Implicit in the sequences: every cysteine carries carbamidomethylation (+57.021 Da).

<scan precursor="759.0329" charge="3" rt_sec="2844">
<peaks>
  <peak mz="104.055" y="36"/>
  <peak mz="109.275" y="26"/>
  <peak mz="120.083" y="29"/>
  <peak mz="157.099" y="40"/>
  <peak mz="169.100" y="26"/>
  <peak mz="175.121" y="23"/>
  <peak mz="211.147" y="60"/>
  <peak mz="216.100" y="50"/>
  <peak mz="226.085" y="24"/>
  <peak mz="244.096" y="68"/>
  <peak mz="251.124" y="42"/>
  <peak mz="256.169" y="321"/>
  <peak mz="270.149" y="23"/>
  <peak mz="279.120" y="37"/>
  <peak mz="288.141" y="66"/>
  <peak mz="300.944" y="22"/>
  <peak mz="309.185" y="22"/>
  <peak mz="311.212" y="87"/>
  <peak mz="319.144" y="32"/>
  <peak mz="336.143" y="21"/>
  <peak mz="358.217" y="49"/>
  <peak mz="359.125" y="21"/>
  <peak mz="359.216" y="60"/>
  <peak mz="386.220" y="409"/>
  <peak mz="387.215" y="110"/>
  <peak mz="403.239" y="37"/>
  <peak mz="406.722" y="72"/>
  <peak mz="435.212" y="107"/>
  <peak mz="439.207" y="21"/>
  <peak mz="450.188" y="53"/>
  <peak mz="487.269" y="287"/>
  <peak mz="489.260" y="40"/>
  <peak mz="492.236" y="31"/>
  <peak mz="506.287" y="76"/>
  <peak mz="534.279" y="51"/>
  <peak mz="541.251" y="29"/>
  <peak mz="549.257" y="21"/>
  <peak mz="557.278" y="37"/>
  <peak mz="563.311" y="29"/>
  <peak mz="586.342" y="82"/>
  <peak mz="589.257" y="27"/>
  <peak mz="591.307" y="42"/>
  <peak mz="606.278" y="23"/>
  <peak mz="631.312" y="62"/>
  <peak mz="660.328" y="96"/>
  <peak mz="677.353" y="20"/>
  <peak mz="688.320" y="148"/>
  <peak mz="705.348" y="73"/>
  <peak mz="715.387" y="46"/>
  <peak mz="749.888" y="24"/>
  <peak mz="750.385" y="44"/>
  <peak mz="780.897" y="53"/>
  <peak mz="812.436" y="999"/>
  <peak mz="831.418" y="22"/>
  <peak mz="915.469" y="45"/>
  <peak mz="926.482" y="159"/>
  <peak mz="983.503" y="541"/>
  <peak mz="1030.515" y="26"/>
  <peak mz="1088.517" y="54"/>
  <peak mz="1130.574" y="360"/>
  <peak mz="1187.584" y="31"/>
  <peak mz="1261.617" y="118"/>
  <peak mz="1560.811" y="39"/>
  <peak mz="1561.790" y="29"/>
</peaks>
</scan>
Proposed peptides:
1. NEDSPATPYIVGAYEDSYKR [90%]
Modifications: none
Chemical formula: C100H147N25O36
Mass error: +14.4 ppm
Backbone bonds with an ion: 8 of 19
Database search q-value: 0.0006
Taxon: Carnobacterium maltaromaticum
Neutral mass: 2274.077 Da
Order not shown by the fragments: N1-E2, P5-A6, P8-I10, G12-K19
Identified fragments:
| m/z | ion |
|---|---|
| 175.121 | y1+ +R |
| 1088.517 | y9+ |
| 1187.584 | y10+ +V |
| 780.897 | y13++ +PYI |
| 831.418 | y14++ +T |
| 915.469 | y16++ +PA |
| 244.096 | b2+ +NE |
| 359.125 | b3+ +D |
| 226.085 | b2-H2O+ |
| 216.100 | a2+ |
Apparently also in the isolation window: VGVMFGNPEVTPGGR/2 at m/z 758.89, with b2+ 157.099, b3+ 256.169, y4+ 386.220, y5+ 487.269, b5+ 534.279, y6+ 586.342, b6+ 591.307, b7+ 705.348, y7+ 715.387, y8+ 812.436, y9+ 926.482, y10+ 983.503, b10+ 1030.515, y11+ 1130.574, y12+ 1261.617

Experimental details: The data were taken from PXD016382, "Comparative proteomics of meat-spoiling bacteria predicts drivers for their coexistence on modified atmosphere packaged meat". Recorded for this sample: material: bacterial cells; medium: meat simulation medium; time: exponential growth phase. Enzyme used for proteolysis: trypsin. The measurements used Q Exactive HF-X as the mass spectrometer and HCD for fragmentation.